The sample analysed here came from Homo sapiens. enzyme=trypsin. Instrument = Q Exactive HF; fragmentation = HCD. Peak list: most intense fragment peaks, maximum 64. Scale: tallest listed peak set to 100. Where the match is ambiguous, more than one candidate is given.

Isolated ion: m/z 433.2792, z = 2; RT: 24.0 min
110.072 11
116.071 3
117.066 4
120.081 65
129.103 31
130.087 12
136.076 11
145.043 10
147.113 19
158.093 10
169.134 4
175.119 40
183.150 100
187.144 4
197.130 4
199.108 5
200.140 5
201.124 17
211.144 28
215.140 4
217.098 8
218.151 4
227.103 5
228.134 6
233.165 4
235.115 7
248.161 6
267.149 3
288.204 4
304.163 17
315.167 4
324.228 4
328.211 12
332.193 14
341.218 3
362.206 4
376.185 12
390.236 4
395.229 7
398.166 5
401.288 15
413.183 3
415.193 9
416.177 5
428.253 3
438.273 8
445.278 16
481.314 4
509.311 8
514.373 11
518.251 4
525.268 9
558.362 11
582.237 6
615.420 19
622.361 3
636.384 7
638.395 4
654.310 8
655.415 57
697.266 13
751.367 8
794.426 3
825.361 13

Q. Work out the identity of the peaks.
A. 147.11 (y1+ +K) | 332.19 (y3+ +GQ) | 445.28 (y4+ +I) | 558.36 (y5+ +L) | 655.42 (y6+ +P) | 328.21 (y6++) | 211.14 (b2+ +LP) | 129.10 (y1-H2O+) | 130.09 (y1-NH3+) | 315.17 (y3-NH3+) | 428.25 (y4-NH3+) | 638.40 (y6-NH3+) | 183.15 (a2+) | 324.23 (internal-PLI) | 509.31 (internal-PLIGQ)

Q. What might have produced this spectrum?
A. LPPLIGQK
Match confidence: firm

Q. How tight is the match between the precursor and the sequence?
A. +0.6 ppm, based on a calculated m/z of 433.2789.